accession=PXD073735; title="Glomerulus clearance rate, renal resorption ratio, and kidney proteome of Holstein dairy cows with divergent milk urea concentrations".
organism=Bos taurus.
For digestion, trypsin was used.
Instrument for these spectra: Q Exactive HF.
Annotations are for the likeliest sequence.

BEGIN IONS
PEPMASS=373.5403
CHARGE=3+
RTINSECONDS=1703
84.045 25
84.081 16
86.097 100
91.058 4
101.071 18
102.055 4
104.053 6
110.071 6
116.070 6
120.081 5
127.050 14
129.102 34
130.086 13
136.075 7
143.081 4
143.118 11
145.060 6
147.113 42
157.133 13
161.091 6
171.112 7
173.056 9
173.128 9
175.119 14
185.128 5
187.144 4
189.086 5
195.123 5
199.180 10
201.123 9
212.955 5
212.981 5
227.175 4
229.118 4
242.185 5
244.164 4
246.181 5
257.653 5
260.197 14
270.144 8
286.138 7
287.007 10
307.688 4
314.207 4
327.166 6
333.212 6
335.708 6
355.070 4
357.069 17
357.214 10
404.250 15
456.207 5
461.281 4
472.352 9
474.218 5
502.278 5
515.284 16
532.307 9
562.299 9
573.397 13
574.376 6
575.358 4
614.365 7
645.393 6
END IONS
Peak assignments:
m/z 147.11: y1
m/z 246.18: y2
m/z 333.21: y3
m/z 404.25: y4
m/z 532.31: y5
m/z 645.39: y6
m/z 189.09: b2
m/z 474.22: b5
m/z 129.10: y1-H2O
m/z 130.09: y1-NH3
m/z 515.28: y5-NH3
m/z 257.65: y5-H2O^2+
m/z 270.14: b3-H2O
m/z 456.21: b5-H2O
m/z 161.09: a2
m/z 286.14: internal VEG
m/z 84.05: imm. E-H2O
m/z 84.08: imm. K-NH3
m/z 86.10: imm. L/I
m/z 101.07: imm. Q
m/z 102.06: imm. E
Possible identities:
  STVEGIQASVK, 99%
Mods: none
Molecular formula: C47H83N13O18
Precursor error: +1.0 ppm
Cleavages seen: 7 of 10
From protein: Vinculin (VCL, A0ABI0NNT6)
Order not shown by the fragments: S1-T2, V3-G5